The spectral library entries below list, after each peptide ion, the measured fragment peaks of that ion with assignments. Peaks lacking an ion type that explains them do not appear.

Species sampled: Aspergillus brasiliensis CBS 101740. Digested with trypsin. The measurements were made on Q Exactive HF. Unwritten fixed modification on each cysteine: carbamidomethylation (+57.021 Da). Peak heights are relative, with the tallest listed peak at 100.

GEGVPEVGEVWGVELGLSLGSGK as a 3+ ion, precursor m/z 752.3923
159.092	38	imm. W
173.128	39	internal LS-CO
187.071	17	b2
197.128	20	internal VP
199.107	13	internal PE-CO
201.123	39	internal LS
227.102	19	internal PE
244.091	100	b3
291.165	21	y3
315.166	39	a4
343.161	33	b4
348.188	59	y4
512.232	32	internal PEVGE
548.303	38	y6
718.410	69	y8
960.537	39	y10
1116.633	19	y12
1196.550	18	b12
1302.715	27	y13
Assignment confidence: 0.99